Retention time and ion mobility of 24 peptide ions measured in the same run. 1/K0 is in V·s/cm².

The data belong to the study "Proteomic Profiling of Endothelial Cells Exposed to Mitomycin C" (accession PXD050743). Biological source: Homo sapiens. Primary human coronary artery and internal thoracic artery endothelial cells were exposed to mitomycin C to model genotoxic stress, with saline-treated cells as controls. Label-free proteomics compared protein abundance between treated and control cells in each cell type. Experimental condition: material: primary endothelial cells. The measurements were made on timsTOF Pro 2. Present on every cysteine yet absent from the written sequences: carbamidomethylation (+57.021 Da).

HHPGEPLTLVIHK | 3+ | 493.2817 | 20.0 min | 0.820
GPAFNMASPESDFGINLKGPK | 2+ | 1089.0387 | 46.1 min | 1.231
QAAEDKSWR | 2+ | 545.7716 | 7.0 min | 0.883
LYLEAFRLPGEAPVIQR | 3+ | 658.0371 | 52.7 min | 0.882
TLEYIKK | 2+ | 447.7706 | 10.8 min | 0.792
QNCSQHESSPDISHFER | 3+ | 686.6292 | 13.5 min | 0.893
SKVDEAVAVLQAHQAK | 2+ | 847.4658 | 22.7 min | 1.178
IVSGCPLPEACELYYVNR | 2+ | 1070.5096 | 43.4 min | 1.215
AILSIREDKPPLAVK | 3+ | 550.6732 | 30.1 min | 0.906
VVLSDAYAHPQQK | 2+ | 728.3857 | 15.1 min | 1.083
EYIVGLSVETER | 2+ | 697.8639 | 34.8 min | 1.011
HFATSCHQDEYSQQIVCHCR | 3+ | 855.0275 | 13.1 min | 1.041
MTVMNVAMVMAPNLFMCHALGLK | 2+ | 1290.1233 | 62.5 min | 1.481
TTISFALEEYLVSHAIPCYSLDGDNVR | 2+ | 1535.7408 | 61.2 min | 1.535
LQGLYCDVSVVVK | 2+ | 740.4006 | 40.9 min | 1.053
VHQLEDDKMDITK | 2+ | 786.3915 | 13.6 min | 1.054
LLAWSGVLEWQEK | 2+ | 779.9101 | 55.8 min | 1.052
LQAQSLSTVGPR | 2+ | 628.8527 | 19.3 min | 0.940
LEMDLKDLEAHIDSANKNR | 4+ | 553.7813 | 38.8 min | 0.828
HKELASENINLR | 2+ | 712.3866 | 13.6 min | 1.010
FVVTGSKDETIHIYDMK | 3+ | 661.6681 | 31.4 min | 0.966
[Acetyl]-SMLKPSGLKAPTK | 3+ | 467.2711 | 23.2 min | 0.842
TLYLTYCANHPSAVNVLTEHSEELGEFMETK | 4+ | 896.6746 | 53.3 min | 1.112
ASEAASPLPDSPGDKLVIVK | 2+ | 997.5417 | 34.9 min | 1.235